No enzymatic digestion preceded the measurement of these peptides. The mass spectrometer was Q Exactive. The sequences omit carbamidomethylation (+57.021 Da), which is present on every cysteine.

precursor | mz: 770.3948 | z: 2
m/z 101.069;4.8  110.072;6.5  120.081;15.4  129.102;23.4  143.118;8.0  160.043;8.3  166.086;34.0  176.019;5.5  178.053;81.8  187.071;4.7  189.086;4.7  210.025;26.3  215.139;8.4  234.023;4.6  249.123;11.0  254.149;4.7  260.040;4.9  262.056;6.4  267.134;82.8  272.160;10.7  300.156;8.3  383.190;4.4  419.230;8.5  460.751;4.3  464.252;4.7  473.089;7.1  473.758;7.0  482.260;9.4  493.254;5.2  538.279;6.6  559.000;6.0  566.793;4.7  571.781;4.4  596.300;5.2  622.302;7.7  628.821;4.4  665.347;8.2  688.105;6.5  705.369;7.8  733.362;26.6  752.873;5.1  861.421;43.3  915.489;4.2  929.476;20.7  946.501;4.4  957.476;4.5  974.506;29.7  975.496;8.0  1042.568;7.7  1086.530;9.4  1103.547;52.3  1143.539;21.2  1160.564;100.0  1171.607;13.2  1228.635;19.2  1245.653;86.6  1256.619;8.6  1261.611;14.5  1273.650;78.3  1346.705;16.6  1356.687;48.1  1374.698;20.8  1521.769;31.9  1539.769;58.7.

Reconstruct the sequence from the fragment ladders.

Precursor: m/z 770.3948; charge: 2+; neutral mass: 1538.775 Da.

y-ion ladder, read starting at the C-terminus, from H2O plus a proton (19.018):
y1 166.086: +147.068 = F
y2 267.134: +101.048 = T
y? 1171.607: +904.473 = an open gap
MH+ - last y ion: 368.18 = an open gap

b series read N-terminus first; origin at a proton (1.007):
b? 482.260: +481.253 = an open gap
b? 596.300: +114.040 = N
b? 733.362: +137.062 = H
b? 861.421: +128.059 = Q
b? 974.506: +113.085 = L/I
b? 1103.547: +129.041 = E
b? 1160.564: +57.017 = G
b? 1273.650: +113.086 = L/I
b? 1374.698: +101.048 = T
From the last b ion up to MH+ less water: 147.07 = F

b 482.260 plus y 1171.607 differs from the neutral mass plus two protons by 113.08 = L/I

These steps get as far as {368.18}LNHQLEGLTF, leaving the gaps open. L stands for leucine or isoleucine, which have the same mass.

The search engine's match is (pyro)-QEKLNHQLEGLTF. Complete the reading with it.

Gap 368.18 -> (pyro)-QEK (368.170)
Total: 1538.773 Da calculated, 1538.775 Da from the precursor.

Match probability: 99%
Identified fragments: y1 = 166.086, y2 = 267.134, y10 = 1171.607, b4 = 482.260, b5 = 596.300, b6 = 733.362, b7 = 861.421, b8 = 974.506, b9 = 1103.547, b10 = 1160.564, b11 = 1273.650, b12 = 1374.698, y2-H2O = 249.123, y4-H2O = 419.230, b4-H2O = 464.252, b8-NH3 = 957.476, b9-NH3 = 1086.530, b10-NH3 = 1143.539, b10-H2O++ = 571.781, b11-NH3 = 1256.619, b11-NH3++ = 628.821, b12-H2O = 1356.687, a6 = 705.369, a11 = 1245.653, a12 = 1346.705, precursor = 1539.769, int. EG = 187.071, int. LT = 215.139, int. GLT-H2O = 254.149, int. GLT = 272.160, int. LEG = 300.156, int. LNHQ = 493.254, Imm-Q = 101.069, Imm-H = 110.072, Imm-F = 120.081